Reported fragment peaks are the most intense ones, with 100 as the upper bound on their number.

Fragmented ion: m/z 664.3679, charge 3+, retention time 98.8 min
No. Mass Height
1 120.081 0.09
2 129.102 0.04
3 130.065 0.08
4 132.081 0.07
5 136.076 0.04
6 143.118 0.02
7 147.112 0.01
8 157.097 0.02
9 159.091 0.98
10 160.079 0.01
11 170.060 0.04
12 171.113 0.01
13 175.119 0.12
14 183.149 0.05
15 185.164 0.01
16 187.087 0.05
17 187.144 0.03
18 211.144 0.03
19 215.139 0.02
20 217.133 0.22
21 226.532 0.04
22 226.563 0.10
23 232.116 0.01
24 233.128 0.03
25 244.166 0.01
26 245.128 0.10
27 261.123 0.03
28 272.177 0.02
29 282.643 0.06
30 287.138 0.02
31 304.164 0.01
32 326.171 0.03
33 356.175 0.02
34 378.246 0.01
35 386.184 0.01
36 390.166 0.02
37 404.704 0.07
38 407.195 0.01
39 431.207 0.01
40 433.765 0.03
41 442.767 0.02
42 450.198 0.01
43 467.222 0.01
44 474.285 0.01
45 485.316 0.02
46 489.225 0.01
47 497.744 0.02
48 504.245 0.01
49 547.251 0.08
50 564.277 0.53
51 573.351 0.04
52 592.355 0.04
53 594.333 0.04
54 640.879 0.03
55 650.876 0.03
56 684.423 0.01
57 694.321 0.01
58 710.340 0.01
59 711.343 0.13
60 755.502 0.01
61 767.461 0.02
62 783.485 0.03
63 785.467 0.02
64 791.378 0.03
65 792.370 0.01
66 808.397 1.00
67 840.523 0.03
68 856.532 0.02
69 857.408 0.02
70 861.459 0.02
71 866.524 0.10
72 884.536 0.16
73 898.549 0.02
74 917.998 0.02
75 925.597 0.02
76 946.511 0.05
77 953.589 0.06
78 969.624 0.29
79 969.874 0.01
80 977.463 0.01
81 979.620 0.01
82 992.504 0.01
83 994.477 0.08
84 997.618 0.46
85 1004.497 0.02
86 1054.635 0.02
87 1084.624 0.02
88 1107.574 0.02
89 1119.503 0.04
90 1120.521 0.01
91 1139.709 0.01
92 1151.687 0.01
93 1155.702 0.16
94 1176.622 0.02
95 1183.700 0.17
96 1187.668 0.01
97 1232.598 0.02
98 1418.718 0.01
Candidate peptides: {"VGLFRPITLWPFPYER": "99%"}
Modifications: none | Formula: C99H143N23O21 | Monoisotopic mass: 1990.0829 Da | Explained intensity: 84% | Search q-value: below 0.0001 | Observed mass: 1990.082 Da | Order not fixed by the main ion series: F4-R5, P6-I7
Assignments:
F immonium: 120.081
a2: 129.102
Y immonium: 136.076
internal GL-CO: 143.118
b2: 157.097
W immonium: 159.091
internal GL: 171.113
y1: 175.119
internal PI-CO: 183.149
internal IT-CO: 187.144
internal PI: 211.144
internal IT: 215.139
internal PF-CO: 217.133
internal PY-CO: 233.128
internal PF: 245.128
internal PY: 261.123
y4(2+): 282.643
y2-NH3: 287.138
y2: 304.164
y5(2+): 356.175
internal PYE: 390.166
y6(2+): 404.704
internal WPF: 431.207
b8-H2O(2+): 433.765
b8(2+): 442.767
y3-NH3: 450.198
y3: 467.222
internal GLFR: 474.285
y7-NH3(2+): 489.225
y7(2+): 497.744
y4-NH3: 547.251
y4: 564.277
b5: 573.351
b10(2+): 592.355
b11(2+): 640.879
y5-NH3: 694.321
y5: 711.343
b7: 783.485
y6-NH3: 791.378
y6: 808.397
y13(2+): 861.459
b8-H2O: 866.524
b8: 884.536
y14(2+): 917.998
y15(2+): 946.511
a9: 969.624
y7-NH3: 977.463
b9-H2O: 979.620
y7: 994.477
b9: 997.618
y8: 1107.574
a10: 1155.702
b10: 1183.700

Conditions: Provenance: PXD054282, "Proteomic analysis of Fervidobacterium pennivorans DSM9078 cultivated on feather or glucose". The biological source of the sample is Fervidobacterium pennivorans DSM 9078. Recorded for this sample: strain: DSM 9078; genome: CP003260. Cleaved with trypsin. The instrument used was Orbitrap Exploris 480.